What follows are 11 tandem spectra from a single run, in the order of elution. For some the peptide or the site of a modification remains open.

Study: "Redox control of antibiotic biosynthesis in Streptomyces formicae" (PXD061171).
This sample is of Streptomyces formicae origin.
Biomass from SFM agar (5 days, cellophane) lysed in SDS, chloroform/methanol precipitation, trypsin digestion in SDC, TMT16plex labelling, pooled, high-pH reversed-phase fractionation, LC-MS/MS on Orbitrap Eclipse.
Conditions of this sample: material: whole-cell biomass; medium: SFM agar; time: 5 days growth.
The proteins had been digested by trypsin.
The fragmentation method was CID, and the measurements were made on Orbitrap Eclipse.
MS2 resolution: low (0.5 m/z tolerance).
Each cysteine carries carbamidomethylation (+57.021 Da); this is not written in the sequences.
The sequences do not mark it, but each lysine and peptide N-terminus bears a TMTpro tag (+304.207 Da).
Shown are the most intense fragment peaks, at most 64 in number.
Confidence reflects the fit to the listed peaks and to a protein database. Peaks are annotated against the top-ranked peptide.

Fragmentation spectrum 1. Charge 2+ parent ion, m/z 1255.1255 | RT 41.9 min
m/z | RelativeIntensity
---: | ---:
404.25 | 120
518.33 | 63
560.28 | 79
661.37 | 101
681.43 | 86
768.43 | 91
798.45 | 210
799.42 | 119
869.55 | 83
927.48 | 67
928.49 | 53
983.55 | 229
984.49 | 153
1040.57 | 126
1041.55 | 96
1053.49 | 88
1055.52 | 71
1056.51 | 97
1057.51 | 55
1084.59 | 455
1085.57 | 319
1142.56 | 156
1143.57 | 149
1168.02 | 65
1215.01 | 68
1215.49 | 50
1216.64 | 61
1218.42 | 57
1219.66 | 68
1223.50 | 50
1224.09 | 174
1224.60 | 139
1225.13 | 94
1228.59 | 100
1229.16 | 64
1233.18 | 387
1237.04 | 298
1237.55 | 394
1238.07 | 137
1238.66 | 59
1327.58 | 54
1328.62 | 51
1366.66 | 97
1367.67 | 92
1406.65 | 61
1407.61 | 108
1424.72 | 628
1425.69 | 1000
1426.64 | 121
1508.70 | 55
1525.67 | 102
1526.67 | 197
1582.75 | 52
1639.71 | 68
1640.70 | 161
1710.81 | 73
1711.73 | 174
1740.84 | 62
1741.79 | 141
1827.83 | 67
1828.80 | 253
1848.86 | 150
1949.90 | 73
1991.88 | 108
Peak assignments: 560.28 is y5, 661.37 is y6 +T, 798.45 is y7 +H, 927.48 is y8 +E, 1055.52 is y9 +Q, 1142.56 is y10 +S, 1327.58 is y12 +GQ, 1424.72 is y13 +P, 1525.67 is y14 +T, 1639.71 is y15 +N, 1740.84 is y16 +T, 1827.83 is y17 +S, 404.25 is b1 +V, 518.33 is b2 +N, 681.43 is b3 +Y, 768.43 is b4 +S, 869.55 is b5 +T, 983.55 is b6 +N, 1084.59 is b7 +T, 1238.66 is b9 +PG, 1366.66 is b10 +Q, 1710.81 is b13 +SQE, 1406.65 is y13-H2O, 1407.61 is y13-NH3, 1508.70 is y14-NH3, 1056.51 is a7, 799.42 is y7 M+1, 984.49 is b6 M+1, 1085.57 is b7 M+1, 1328.62 is y12 M+1, 1367.67 is b10 M+1
Shortlist:
- VNYSTNTPGQSQEHTGTQVR isolated at M+1 (prob. 30%)
- VNYSTN[Deamidated]TPGQSQEHTGTQVR (prob. 25%)
- VNYSTNTPGQ[Deamidated]SQEHTGTQVR (prob. 20%)
- VNYSTNTPGQSQ[Deamidated]EHTGTQVR (prob. 20%)
The extra dalton could be deamidation or an isotope peak.

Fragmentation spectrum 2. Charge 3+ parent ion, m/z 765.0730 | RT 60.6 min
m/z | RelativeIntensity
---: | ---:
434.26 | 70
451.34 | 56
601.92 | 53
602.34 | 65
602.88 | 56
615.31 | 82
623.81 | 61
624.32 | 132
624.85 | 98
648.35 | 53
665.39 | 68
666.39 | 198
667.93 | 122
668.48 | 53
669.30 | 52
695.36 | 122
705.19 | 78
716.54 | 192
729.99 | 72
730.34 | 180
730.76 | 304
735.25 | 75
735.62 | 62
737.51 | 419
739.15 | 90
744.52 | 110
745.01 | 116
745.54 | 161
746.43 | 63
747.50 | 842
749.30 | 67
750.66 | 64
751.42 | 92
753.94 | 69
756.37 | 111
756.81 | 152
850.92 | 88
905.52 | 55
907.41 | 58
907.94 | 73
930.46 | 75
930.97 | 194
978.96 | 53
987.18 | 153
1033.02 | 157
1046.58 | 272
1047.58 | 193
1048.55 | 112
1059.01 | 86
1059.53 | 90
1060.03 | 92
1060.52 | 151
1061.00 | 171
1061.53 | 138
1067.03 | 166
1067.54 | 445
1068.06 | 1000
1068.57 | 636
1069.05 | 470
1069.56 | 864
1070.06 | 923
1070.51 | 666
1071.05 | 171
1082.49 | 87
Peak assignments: 1046.58 is y10, 601.92 is y11^2+ +R, 666.39 is y12^2+ +E, 695.36 is y13^2+ +G, 434.26 is b1 +E, 668.48 is b3 +AY, 623.81 is b8^2+, 850.92 is b13^2+, 1060.03 is b17^2+, 756.37 is b11-H2O^2+, 1047.58 is y10 M+1
Shortlist:
- EAYVHGERPGEAVITGFR isolated at M+1 (prob. 50%)
- something unlisted (prob. 50%)

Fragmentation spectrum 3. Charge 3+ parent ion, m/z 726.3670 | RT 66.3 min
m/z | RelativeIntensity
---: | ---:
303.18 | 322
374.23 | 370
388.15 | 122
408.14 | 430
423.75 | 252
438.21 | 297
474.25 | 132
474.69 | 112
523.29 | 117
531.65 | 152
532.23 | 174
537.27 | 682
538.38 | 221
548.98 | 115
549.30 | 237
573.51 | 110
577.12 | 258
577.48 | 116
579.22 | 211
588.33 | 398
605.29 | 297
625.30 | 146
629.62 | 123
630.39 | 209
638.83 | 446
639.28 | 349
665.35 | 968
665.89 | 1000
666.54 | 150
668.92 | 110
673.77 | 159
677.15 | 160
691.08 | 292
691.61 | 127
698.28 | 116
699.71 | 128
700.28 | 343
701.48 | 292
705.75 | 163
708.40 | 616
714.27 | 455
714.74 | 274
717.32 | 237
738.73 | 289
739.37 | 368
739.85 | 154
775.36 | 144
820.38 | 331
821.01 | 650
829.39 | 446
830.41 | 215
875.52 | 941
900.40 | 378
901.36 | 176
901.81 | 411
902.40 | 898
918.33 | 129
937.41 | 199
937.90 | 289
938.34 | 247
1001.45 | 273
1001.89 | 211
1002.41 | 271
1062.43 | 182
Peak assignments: 303.18 is y2 +QR, 374.23 is y3 +A, 537.27 is y4 +Y, 700.28 is y5 +Y, 829.39 is y6 +E, 900.40 is y7 +A, 1001.45 is y8 +T, 665.89 is y11^2+ +TDL, 775.36 is b6, 532.23 is b9^2+ +ATD, 588.33 is b10^2+ +L, 638.83 is b11^2+ +T, 739.37 is b13^2+ +AE, 820.38 is b14^2+ +Y, 902.40 is b15^2+ +Y, 937.41 is b16^2+ +A, 538.38 is y4 M+1, 830.41 is y6 M+1, 901.36 is y7 M+1
Shortlist:
- AGEGGVATDLTAEYYAQR isolated at M+1 (prob. 99%)
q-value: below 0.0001

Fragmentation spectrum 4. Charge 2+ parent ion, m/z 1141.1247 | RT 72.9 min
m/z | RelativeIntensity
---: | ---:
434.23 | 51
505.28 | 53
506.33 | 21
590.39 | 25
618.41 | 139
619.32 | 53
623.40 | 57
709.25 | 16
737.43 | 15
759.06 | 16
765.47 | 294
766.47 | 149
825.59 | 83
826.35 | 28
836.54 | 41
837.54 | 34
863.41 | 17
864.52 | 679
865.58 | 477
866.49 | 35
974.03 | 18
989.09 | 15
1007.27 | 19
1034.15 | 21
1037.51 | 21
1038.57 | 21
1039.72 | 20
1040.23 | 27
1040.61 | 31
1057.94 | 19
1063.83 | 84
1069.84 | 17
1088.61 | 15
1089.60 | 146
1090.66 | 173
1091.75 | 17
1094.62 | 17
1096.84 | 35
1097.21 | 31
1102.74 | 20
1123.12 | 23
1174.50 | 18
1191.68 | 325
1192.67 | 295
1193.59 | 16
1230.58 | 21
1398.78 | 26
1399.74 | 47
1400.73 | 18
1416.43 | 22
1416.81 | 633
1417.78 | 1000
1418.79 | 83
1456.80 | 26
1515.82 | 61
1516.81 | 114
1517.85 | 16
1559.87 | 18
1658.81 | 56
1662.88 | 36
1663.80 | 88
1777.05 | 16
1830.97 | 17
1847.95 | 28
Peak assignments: 623.40 is y3 +TAK, 825.59 is y5 +SD, 1037.51 is y7 +PD, 1191.68 is y9 +PG, 1417.78 is y11 +PQ[Deamidated], 1516.81 is y12 +V, 1663.80 is y13 +F, 1847.95 is y15 +AI, 434.23 is b1 +E, 505.28 is b2 +A, 618.41 is b3 +I, 765.47 is b4 +F, 864.52 is b5 +V, 1090.66 is b7 +PQ[Deamidated], 1456.80 is b11, 1658.81 is b13 +SD, 1399.74 is y11-H2O, 590.39 is a3, 836.54 is a5, 1515.82 is a12, 506.33 is b2 M+1, 619.32 is b3 M+1, 766.47 is b4 M+1, 865.58 is b5 M+1, 1091.75 is b7 M+1, 1192.67 is y9 M+1, 1418.79 is y11 M+1, 1517.85 is y12 M+1
Shortlist:
- EAIFVPQ[Deamidated]PGPDSDTAK (prob. 85%)
- EAIFVPQPGPDSDTAK isolated at M+1 (prob. 5%)
The extra dalton could be deamidation or an isotope peak.

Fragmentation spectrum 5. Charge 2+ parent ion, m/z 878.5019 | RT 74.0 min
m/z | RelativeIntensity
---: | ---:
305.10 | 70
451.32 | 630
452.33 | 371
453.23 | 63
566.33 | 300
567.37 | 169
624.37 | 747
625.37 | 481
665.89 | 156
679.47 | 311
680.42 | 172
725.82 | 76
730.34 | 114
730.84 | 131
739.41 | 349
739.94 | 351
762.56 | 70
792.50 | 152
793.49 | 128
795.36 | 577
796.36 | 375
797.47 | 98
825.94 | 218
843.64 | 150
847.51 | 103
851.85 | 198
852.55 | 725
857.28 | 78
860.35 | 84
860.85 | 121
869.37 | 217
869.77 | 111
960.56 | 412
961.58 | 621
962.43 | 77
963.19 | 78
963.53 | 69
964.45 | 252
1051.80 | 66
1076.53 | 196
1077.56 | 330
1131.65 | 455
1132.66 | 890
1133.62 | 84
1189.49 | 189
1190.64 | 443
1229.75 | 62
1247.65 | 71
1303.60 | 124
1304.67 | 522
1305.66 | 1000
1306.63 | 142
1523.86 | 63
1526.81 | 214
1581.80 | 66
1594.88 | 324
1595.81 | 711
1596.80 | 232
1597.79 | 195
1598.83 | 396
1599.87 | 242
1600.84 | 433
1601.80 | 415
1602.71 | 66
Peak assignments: 451.32 is y1 +K, 566.33 is y2 +D, 679.47 is y3 +L, 792.50 is y4 +L, 960.56 is y6 +PA, 1131.65 is y8 +GN, 1303.60 is y10 +GD, 624.37 is b3 +FGD, 795.36 is b5 +GN, 1076.53 is b8 +PAL, 1304.67 is b10 +LD, 1229.75 is y9-NH3, 869.77 is prec-NH3^2+, 680.42 is y3 M+1, 796.36 is b5 M+1
Shortlist:
- FGDGNPALLDK isolated at M+1 (prob. 98%)
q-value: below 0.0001

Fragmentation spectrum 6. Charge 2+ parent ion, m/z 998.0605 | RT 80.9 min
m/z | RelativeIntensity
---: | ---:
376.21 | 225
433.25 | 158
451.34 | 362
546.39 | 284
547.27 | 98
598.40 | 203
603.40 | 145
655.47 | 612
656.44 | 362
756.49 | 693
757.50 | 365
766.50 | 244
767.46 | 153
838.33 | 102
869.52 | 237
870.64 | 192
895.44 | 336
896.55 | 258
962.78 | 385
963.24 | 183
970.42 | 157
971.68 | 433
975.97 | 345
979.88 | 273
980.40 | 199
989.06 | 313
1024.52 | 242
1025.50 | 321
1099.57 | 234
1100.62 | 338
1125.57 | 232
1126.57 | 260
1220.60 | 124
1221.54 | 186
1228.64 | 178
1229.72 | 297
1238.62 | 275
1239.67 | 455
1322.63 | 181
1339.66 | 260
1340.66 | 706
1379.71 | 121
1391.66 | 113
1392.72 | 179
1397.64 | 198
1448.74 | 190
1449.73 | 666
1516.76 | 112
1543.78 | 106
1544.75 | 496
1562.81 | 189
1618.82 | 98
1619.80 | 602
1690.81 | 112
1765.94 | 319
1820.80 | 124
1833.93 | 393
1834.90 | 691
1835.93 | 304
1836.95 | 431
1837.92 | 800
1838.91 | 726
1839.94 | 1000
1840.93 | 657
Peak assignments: 451.34 is y1 +K, 598.40 is y2 +F, 655.47 is y3 +G, 756.49 is y4 +T, 869.52 is y5 +L, 970.42 is y6 +T, 1099.57 is y7 +E, 1228.64 is y8 +E, 1391.66 is y9 +Y, 1448.74 is y10 +G, 1618.82 is y12 +GL, 376.21 is b1 +A, 433.25 is b2 +G, 546.39 is b3 +L, 603.40 is b4 +G, 766.50 is b5 +Y, 895.44 is b6 +E, 1024.52 is b7 +E, 1125.57 is b8 +T, 1238.62 is b9 +L, 1339.66 is b10 +T, 1543.78 is b12 +GF, 1220.60 is b9-H2O, 547.27 is b3 M+1, 757.50 is y4 M+1, 767.46 is b5 M+1
Shortlist:
- AGLGYEETLTGFK isolated at M+1 (prob. 99%)
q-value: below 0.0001

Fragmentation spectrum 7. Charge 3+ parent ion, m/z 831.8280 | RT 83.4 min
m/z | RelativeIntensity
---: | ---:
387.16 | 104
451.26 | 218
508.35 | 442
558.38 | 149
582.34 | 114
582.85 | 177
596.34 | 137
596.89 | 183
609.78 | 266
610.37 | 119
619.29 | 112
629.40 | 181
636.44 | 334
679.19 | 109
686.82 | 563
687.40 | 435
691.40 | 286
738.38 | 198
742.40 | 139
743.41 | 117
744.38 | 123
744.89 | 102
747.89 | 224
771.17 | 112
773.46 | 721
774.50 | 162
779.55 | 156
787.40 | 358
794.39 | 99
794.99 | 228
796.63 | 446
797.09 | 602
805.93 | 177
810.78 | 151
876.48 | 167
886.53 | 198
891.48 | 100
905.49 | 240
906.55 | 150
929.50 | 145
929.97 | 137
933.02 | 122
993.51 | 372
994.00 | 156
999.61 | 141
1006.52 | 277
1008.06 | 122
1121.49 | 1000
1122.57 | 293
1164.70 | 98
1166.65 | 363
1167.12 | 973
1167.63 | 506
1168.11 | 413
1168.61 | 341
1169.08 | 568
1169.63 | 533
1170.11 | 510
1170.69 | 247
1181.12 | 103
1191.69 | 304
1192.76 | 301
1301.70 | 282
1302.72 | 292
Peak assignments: 558.38 is y6, 629.40 is y7 +A, 905.49 is y9 +YI, 1301.70 is y13, 1191.69 is b9, 596.34 is b9^2+, 738.38 is b12^2+ +PGE, 794.39 is b13^2+ +L, 933.02 is b15^2+ +YI, 742.40 is y8 or b4, 876.48 is y18^2+ or b14^2+, 906.55 is y9 M+1
Shortlist:
- ALRPVPPGVPGELYIAGAGVVR isolated at M+1 (prob. 30%)
- something unlisted (prob. 70%)

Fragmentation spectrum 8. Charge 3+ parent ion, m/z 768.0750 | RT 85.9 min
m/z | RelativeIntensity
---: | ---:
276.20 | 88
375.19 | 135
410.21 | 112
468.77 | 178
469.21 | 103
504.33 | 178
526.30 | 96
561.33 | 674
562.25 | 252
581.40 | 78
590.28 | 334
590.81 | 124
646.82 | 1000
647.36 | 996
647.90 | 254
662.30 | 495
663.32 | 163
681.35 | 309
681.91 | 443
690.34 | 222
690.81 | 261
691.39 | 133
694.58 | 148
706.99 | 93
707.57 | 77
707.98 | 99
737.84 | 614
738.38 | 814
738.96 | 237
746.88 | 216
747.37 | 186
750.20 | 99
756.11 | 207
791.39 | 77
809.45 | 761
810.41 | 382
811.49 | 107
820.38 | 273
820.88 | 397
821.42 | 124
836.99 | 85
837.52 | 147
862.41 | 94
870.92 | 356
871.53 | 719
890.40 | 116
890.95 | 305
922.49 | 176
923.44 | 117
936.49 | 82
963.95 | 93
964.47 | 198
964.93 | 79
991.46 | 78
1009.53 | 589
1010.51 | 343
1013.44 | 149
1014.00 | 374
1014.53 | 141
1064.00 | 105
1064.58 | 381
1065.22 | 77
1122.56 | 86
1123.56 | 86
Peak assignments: 276.20 is y2 +TR, 375.19 is y3 +V, 504.33 is y4 +E, 561.33 is y5 +G, 662.30 is y6 +T, 809.45 is y7 +F, 922.49 is y8 +L, 1009.53 is y9 +S, 1122.56 is y10 +L, 837.52 is b5, 936.49 is b6 +V, 646.82 is b9^2+ +DQL, 746.88 is b11^2+ +SL, 820.88 is b12^2+ +F, 870.92 is b13^2+ +T, 964.47 is b15^2+ +GE, 1014.00 is b16^2+ +V, 1064.00 is b17^2+ +T, 791.39 is y7-H2O, 991.46 is y9-H2O, 681.35 is b10-H2O^2+, 690.34 is b4 or b10^2+, 562.25 is y5 M+1, 663.32 is y6 M+1, 810.41 is y7 M+1, 923.44 is y8 M+1, 1010.51 is y9 M+1
Shortlist:
- AVNTM[Oxidation]VDQLSLFTGEVTR isolated at M+1 (prob. 70%)
- AVN[Deamidated]TM[Oxidation]VDQLSLFTGEVTR (prob. 20%)
- AVNTM[Oxidation]VDQ[Deamidated]LSLFTGEVTR (prob. 10%)
The extra dalton could be deamidation or an isotope peak.

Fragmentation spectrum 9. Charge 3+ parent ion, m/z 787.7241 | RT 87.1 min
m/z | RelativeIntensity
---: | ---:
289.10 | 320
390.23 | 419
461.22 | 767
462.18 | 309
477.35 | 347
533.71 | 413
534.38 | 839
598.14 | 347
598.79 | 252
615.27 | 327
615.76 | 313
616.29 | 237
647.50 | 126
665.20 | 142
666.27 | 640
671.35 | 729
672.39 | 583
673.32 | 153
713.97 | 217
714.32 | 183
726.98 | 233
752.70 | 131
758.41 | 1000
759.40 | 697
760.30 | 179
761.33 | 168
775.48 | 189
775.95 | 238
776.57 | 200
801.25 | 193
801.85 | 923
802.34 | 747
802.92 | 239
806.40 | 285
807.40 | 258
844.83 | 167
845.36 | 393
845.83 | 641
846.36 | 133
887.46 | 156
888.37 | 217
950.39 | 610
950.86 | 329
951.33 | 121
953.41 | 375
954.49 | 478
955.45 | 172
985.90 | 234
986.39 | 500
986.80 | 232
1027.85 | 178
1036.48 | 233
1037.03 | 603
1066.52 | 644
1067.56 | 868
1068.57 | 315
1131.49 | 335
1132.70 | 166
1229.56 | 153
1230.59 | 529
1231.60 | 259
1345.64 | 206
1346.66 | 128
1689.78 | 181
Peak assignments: 289.10 is y3 +GGR, 390.23 is y4 +T, 461.22 is y5 +A, 671.35 is y7 +PI, 758.41 is y8 +S, 887.46 is y9 +E, 647.50 is y12^2+ +YDQ, 806.40 is b4, 953.41 is b5 +F, 1066.52 is b6 +L, 1229.56 is b7 +Y, 801.85 is b10^2+ +DQE, 845.36 is b11^2+ +S, 950.39 is b13^2+ +PI, 985.90 is b14^2+ +A, 1036.48 is b15^2+ +T, 462.18 is y5 M+1
Shortlist:
- ADEWFLYDQESPIATGGR isolated at M+2 (prob. 70%)
- ADEWFLYDQ[Deamidated]ESPIATGGR isolated at M+1 (prob. 25%)
The extra dalton could be deamidation or an isotope peak.

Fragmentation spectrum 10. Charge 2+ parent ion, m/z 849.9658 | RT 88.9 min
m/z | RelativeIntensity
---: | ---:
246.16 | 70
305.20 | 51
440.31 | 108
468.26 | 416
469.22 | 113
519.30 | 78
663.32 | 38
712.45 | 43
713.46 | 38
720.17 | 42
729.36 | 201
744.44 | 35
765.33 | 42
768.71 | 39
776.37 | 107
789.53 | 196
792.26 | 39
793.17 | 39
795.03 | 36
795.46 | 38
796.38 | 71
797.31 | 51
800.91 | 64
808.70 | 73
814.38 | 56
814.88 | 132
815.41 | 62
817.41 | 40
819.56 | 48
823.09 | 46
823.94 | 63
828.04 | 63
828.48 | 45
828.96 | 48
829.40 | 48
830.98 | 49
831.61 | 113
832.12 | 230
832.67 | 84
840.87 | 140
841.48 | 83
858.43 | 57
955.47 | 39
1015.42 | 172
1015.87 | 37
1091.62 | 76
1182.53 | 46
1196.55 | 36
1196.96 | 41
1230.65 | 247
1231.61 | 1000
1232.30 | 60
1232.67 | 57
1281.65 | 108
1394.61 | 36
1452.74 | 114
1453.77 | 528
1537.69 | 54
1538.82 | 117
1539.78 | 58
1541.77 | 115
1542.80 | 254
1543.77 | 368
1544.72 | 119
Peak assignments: -
Shortlist: unidentified

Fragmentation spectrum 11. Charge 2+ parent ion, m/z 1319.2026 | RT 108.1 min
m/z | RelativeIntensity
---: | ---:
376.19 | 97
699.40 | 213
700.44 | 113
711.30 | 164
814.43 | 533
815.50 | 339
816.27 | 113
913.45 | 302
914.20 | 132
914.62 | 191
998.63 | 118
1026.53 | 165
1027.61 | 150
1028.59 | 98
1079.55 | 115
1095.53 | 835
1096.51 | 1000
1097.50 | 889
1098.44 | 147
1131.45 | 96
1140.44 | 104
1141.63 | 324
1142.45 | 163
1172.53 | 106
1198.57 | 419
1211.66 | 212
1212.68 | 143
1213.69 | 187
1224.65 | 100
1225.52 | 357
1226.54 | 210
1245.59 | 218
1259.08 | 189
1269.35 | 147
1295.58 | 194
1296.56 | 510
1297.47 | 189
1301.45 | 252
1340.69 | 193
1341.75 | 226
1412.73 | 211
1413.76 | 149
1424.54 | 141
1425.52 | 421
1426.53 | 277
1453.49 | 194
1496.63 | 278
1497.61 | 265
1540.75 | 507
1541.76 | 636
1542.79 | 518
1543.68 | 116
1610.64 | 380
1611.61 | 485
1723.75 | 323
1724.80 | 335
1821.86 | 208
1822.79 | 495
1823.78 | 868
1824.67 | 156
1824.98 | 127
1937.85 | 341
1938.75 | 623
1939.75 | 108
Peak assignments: 711.30 is y5, 1095.53 is y9, 1224.65 is y10 +E, 1295.58 is y11 +A, 1424.54 is y12 +E, 1610.64 is y14 +N[Deamidated]A, 1723.75 is y15 +L, 1822.79 is y16 +V, 1937.85 is y17 +D, 376.19 is b1 +A, 699.40 is b4 +PLL, 814.43 is b5 +D, 913.45 is b6 +V, 1026.53 is b7 +L, 1141.63 is b8 +N[Deamidated], 1212.68 is b9 +A, 1341.75 is b10 +E, 1412.73 is b11 +A, 1541.76 is b12 +E, 998.63 is a7, 700.44 is b4 M+1, 815.50 is b5 M+1, 1142.45 is b8 M+1, 1413.76 is b11 M+1, 1542.79 is b12 M+1, 1724.80 is y15 M+1
Shortlist:
- APLLDVLN[Deamidated]AEAEPSAEELFFR isolated at M+1 (prob. 80%)
- APLLDVLNAEAEPSAEELFFR isolated at M+2 (prob. 10%)
The extra dalton could be deamidation or an isotope peak.